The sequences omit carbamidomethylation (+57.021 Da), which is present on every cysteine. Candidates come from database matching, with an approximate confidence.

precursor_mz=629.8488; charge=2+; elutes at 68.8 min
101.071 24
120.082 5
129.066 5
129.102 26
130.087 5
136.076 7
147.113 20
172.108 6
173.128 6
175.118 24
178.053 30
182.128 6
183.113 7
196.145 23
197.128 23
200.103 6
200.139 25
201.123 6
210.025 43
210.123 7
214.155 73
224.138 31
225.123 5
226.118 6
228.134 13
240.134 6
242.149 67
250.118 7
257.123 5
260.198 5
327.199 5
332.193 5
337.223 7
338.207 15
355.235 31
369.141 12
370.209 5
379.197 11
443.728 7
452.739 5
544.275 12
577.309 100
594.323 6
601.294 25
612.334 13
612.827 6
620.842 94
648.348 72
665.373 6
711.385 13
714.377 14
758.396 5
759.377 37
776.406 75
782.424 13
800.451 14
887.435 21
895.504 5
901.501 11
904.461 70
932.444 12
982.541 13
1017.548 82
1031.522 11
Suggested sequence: QLLQQAPAAYR
Chance of being right: 99%
Calculated mass: 1257.6830 Da
Precursor mass error: +0.1 ppm
Matched intensity: 65%
Bonds covered: 6 of 10
Protein match: PvdL (pvdL, Q9I157)
Organism: Pseudomonas aeruginosa
Precursor neutral mass: 1257.683 Da
Order taken from the database: Q1-L2, P7-Y10
Ions assigned: y5 at 577.309; parent-H2O++ at 620.842; y9 at 1017.548; y7 at 776.406; a2 at 214.155; y6 at 648.348; y8 at 904.461; b2 at 242.149; y7-NH3 at 759.377; b3 at 355.235; b2-H2O at 224.138; a1 at 101.071; y1 at 175.118; y8-NH3 at 887.435; b3-NH3 at 338.207; immonium Y at 136.076; b3-H2O at 337.223; b5-NH3 at 594.323; int(QA-CO) at 172.108; int(QA) at 200.103; int(APA) at 240.134; int(QQ) at 257.123; b2-NH3 at 225.123; y8++ at 452.739; int(LQQ) at 370.209

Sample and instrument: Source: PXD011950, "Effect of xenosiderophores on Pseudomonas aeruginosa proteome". The sample originates from Pseudomonas aeruginosa PAO1. Recorded for this sample: strain: PAO1; material: cell lysate; medium: iron-starvation medium. The proteins had been digested by trypsin. Instrument: Q Exactive.